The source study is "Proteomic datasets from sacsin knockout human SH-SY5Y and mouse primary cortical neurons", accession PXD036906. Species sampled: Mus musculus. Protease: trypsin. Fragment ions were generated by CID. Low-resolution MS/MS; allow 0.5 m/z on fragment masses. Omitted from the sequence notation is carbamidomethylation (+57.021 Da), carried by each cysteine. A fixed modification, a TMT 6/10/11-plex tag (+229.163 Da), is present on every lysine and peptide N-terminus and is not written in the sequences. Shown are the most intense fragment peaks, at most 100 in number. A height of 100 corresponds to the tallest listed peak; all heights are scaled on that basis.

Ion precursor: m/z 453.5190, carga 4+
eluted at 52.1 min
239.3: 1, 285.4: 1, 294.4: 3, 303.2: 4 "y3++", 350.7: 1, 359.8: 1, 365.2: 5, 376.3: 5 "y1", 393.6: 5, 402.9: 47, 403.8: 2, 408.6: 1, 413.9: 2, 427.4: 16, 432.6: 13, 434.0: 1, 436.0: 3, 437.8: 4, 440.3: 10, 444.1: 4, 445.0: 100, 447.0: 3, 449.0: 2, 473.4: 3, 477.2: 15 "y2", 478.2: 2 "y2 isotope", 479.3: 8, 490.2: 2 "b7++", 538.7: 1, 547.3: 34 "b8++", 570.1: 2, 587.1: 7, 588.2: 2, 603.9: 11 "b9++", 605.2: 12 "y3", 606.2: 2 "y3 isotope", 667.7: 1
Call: HLNATVNNLQTK (very strong)
PTMs: only the fixed ones
Elemental formula: C73[13C]8H137N21[15N]2O23
Precursor error: +0.1 ppm
Bonds covered: 5 of 11
Source protein: Protein RUFY3 (Rufy3, Q9D394)
Location: 273-284
Taxon: Mus musculus
Order not shown by the fragments: H1-N7